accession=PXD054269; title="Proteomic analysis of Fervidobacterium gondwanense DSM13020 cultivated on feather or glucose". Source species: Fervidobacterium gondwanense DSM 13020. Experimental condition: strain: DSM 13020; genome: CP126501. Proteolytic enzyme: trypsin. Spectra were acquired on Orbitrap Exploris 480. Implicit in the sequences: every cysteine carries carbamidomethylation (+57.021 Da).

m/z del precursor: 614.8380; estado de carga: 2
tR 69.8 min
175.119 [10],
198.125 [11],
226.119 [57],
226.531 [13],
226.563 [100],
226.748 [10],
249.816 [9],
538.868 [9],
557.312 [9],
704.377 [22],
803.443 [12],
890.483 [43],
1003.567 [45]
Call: PQLSVWTEIR
Probability correct: 99%
Chemical formula: C56H89N15O16; Calculated monoisotopic mass: 1227.6612 Da; Precursor mass error: +0.2 ppm; Share of listed intensity explained: 60%; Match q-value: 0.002; From protein: Carbohydrate ABC transporter substrate-binding protein, CUT1 family (SAMN02745226_01350, A0A1M7SYG6); Residues: 373-382; Protein's organism: Fervidobacterium gondwanense; Termini: one end was not made by the enzyme; Stretches of unproven order: P1-Q2, W6-I9
Assigned peaks: b2 = 226.12 | y8 = 1003.57 | y7 = 890.48 | y5 = 704.38 | y6 = 803.44 | a2 = 198.13 | y1 = 175.12 | y9-H2O++ = 557.31